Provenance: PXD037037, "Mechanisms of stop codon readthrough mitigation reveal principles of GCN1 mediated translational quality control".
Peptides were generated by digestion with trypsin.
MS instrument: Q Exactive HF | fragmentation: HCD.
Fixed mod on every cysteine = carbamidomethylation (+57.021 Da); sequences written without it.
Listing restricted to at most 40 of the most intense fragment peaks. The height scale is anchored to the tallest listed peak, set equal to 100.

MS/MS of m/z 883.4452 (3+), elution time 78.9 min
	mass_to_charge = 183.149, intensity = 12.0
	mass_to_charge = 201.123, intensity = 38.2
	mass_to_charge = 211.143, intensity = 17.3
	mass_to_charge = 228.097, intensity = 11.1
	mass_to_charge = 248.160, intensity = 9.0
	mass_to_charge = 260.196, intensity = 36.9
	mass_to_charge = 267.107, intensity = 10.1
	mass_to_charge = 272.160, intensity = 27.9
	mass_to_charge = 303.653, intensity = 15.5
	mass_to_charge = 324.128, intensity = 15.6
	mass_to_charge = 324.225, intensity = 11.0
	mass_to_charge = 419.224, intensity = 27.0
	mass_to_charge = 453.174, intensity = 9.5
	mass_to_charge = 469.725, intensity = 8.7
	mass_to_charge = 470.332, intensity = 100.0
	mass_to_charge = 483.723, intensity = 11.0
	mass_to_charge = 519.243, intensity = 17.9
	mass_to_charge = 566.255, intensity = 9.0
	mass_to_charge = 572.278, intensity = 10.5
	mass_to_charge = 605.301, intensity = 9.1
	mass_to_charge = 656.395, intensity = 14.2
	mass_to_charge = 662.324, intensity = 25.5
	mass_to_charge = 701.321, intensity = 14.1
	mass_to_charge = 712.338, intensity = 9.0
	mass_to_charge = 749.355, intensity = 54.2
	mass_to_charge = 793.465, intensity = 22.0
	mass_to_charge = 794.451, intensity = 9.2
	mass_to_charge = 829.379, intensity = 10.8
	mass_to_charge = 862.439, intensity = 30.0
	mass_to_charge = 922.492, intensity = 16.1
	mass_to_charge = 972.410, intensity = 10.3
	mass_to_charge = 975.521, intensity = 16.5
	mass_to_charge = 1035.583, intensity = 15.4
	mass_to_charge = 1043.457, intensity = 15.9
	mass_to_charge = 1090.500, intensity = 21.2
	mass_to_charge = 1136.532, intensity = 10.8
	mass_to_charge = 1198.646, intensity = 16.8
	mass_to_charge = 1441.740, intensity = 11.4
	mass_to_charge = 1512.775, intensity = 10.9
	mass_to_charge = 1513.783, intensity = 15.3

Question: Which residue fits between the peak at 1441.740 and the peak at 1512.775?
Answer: Peak-to-peak difference 71.035; matches alanine (A), residue mass 71.037.

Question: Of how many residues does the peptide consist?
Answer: A total of 24 residues.

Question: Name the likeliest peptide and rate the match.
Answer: TVAYHEAGHAVAGWYLEHADPLLK (confidence 0.99)

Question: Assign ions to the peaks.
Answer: 183.149 (internal PL-CO) | 201.123 (b2) | 211.143 (internal PL) | 260.196 (y2) | 267.107 (internal HE) | 272.160 (b3) | 324.128 (internal HAD) | 324.225 (internal PLL) | 453.174 (internal EHAD) | 470.332 (y4) | 483.723 (b9 2+) | 519.243 (b10 2+) | 572.278 (b5) | 656.395 (y6) | 701.321 (b6) | 829.379 (b8) | 922.492 (y8) | 1035.583 (y9) | 1136.532 (b11) | 1198.646 (y10) | 1441.740 (y12) | 1512.775 (y13) | 1513.783 (y13 isotope)

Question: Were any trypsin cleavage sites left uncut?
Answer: None.